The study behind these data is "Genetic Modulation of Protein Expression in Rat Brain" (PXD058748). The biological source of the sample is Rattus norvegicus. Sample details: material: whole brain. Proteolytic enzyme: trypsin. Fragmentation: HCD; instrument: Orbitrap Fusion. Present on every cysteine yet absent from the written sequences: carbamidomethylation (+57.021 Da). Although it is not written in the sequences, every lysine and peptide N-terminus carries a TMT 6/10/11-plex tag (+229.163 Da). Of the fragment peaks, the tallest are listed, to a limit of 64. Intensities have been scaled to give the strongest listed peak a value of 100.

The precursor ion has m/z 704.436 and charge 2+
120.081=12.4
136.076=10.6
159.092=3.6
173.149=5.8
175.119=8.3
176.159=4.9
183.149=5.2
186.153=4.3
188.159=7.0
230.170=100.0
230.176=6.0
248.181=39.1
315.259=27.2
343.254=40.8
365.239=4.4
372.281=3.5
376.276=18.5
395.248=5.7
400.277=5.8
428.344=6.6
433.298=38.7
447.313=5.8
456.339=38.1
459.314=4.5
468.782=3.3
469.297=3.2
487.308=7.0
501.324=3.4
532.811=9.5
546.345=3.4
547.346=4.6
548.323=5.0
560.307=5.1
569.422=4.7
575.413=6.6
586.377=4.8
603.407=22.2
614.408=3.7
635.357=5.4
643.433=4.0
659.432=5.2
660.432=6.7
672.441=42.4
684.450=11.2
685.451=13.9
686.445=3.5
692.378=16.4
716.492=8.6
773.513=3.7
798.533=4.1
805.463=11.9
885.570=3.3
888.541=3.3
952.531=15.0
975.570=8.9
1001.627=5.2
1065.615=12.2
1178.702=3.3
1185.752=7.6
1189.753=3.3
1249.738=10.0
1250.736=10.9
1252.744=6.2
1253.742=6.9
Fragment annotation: y1 +K 376.276, y2 +G 433.298, y3 +D 548.323, y4 +S 635.357, y5 +G 692.378, y6 +L 805.463, y7 +F 952.531, y8 +L 1065.615, b1 +L 343.254, b2 +L 456.339, b3 +F 603.407, b4 +L 716.492, b5 +G 773.513, b7 +SD 975.570, a1 315.259, a2 428.344, a3 575.413, imm(F) 120.081, tag ion 230.170
Sequence: LLFLGSDGK (confidence 0.99)
Bonds covered: 8 of 8 | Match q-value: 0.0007 | Stretches of unproven order: none